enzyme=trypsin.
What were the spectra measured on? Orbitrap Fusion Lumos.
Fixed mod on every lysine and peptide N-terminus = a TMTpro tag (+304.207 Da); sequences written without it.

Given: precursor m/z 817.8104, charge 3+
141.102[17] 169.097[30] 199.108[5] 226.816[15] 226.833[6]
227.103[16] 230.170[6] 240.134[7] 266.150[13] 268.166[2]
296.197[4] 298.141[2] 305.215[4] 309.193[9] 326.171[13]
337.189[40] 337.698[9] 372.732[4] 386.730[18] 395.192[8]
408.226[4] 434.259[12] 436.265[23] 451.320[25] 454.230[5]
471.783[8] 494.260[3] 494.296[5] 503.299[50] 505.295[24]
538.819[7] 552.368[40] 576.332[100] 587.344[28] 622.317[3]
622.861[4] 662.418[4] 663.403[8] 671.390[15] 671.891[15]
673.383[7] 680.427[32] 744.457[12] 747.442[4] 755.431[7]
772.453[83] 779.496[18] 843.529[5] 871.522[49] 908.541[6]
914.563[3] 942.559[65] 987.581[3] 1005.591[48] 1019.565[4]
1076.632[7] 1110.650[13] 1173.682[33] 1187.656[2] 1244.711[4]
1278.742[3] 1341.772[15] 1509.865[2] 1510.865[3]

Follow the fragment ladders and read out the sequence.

Charge 3+ and m/z 817.8104 put the neutral mass of the precursor at 2450.409 Da.

y series from the C-terminal end, starting value H2O + H+ (19.018):
y1 451.320: +432.302 = K(+304.21)
y2 552.368: +101.048 = T
y3 680.427: +128.059 = Q
y4 779.496: +99.069 = V
y5 908.541: +129.045 = E
y6 1005.591: +97.050 = P
y7 1076.632: +71.041 = A
y8 1173.682: +97.050 = P
y9 1244.711: +71.029 = A
y10 1341.772: +97.061 = P
y12 1509.865: +168.093 = a gap that may be A + P (this step gives no order)
Going from the last y ion to the whole peptide (MH+): 941.55 = an unassigned stretch

b ions, from the N-terminus, starting at a proton (1.007):
b1 434.259: +433.252 = E with the terminal +304.21
b2 505.295: +71.036 = A
b3 576.332: +71.037 = A
b4 673.383: +97.051 = P
b5 772.453: +99.070 = V
b6 871.522: +99.069 = V
b7 942.559: +71.037 = A
b9 1110.650: +168.091 = a gap that may be A + P (this step gives no order)
b11 1278.742: +168.092 = a gap that may be A + P (this step gives no order)

Sequence with mass gaps: EAAPVVA[gap 168.091]PAPAPEVQTK.

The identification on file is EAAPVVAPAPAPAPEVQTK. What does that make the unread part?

168.091 = PA (calculated 168.090)
Whole peptide: calculated 2450.403 Da, measured 2450.409.

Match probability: 0.99
Peak annotations: 451.320 (y1) | 552.368 (y2) | 680.427 (y3) | 779.496 (y4) | 908.541 (y5) | 1005.591 (y6) | 503.299 (y6++) | 1076.632 (y7) | 538.819 (y7++) | 1173.682 (y8) | 587.344 (y8++) | 1244.711 (y9) | 622.861 (y9++) | 1341.772 (y10) | 671.390 (y10++) | 1509.865 (y12) | 755.431 (y12++) | 434.259 (b1) | 505.295 (b2) | 576.332 (b3) | 673.383 (b4) | 772.453 (b5) | 871.522 (b6) | 942.559 (b7) | 1110.650 (b9) | 1278.742 (b11) | 662.418 (y3-H2O) | 663.403 (y3-NH3) | 987.581 (y6-H2O) | 494.296 (y6-H2O++) | 744.457 (a5) | 843.529 (a6) | 914.563 (a7) | 141.102 (internal-AP-CO) | 169.097 (internal-AP) | 199.108 (internal-PE-CO) | 227.103 (internal-PE) | 240.134 (internal-AAP) | 266.150 (internal-PAP) | 268.166 (internal-APV) | 296.197 (internal-PVV) | 298.141 (internal-APE) | 326.171 (internal-PEV) | 337.189 (internal-APAP) | 395.192 (internal-PAPE) | 454.230 (internal-PEVQ) | 494.260 (internal-PAPEV) | 622.317 (internal-PAPEVQ) | 305.215 (intact tag) | 671.891 (y10++ isotope) | 1510.865 (y12 isotope)